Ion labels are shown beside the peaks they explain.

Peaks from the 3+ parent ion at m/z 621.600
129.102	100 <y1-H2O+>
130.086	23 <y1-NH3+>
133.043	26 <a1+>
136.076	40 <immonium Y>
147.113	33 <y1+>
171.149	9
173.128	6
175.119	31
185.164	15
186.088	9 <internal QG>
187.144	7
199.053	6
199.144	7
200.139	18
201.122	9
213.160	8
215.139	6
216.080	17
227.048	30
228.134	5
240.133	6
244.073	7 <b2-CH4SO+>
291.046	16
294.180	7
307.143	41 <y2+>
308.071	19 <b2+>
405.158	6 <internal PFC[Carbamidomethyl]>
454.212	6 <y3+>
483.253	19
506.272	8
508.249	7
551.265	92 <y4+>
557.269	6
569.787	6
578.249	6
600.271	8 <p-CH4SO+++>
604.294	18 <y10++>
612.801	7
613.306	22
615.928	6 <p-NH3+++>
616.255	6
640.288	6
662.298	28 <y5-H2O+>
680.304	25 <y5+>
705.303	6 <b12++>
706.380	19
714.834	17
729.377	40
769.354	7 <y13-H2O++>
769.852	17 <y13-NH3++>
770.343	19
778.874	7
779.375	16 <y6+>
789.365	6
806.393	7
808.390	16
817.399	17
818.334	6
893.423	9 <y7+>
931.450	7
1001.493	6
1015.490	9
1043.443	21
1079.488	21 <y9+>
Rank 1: C[Carbamidomethyl]M[Oxidation]QGYKGENVEPFC[Carbamidomethyl]K (confidence 99%)
Explained intensity: 53% | Source protein: Kielin/chordin-like protein (A0A7M7LIV6) | Residues: 198-212 | Organism: Nasonia vitripennis | Observed mass: 1861.778 Da

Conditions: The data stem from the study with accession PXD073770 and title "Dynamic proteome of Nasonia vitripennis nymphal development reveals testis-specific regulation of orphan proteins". The sample derives from Nasonia vitripennis. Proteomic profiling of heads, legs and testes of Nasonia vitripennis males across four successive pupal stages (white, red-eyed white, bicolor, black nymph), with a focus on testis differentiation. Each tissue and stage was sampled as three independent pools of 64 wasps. Proteolysis was carried out with trypsin. Instrument: Q Exactive HF.